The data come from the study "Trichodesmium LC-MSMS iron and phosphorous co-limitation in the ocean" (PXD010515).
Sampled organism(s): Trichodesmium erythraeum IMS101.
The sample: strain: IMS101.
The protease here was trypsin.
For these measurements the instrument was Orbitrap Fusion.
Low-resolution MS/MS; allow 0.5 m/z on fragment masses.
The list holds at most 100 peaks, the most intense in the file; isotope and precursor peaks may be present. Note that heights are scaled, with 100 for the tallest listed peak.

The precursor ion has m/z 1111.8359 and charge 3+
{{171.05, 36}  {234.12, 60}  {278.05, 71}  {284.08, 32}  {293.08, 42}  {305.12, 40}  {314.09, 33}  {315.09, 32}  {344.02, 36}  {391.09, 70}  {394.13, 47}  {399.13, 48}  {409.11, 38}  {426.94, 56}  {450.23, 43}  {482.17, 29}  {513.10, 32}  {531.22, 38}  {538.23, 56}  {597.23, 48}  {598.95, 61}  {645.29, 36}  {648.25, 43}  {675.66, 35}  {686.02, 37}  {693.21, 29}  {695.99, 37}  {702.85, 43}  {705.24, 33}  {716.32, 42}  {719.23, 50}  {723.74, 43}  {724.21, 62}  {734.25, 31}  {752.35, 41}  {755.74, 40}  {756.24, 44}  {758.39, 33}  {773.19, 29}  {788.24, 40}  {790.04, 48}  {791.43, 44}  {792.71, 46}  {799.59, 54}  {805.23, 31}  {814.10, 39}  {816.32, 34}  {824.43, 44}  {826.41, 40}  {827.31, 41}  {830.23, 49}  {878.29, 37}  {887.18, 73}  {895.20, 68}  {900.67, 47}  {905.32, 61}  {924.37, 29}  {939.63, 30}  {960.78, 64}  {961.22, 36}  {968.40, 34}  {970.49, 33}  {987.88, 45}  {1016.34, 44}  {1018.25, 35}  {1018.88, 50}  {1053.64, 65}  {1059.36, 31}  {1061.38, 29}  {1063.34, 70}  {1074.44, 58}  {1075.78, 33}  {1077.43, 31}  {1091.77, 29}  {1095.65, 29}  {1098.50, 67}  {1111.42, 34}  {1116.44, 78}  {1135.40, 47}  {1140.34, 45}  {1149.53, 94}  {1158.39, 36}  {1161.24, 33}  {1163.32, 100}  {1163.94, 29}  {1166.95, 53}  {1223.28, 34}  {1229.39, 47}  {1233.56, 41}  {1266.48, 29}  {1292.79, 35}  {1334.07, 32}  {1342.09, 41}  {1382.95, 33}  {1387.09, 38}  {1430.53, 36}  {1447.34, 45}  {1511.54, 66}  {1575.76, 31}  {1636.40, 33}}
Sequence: (pyro)-QMALYEINDTGYQALEPM(ox)TFGGNLEQDASK
How sure: strong
PTMs: cyclisation to pyroglutamate on the N-terminus and oxidation on M18 | Elemental formula: C144H217N35O52S2 | Calculated monoisotopic mass: 3332.4853 Da | Mass error: +0.2 ppm | Bond coverage: 8 of 29 | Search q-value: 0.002 | Protein's organism: Trichodesmium erythraeum | Stretches of unproven order: Q1-A3, L4-E6, I7-D9, T10-P17, T19-F20, G21-D27, S29-K30
Labelled peaks:
y2 234.12
y3 305.12
y10 1018.25
y12 1266.48
b3 314.09
b6 719.23
b9 1061.38
b17^2 960.78
b20^2 1158.39
y7-NH3 773.19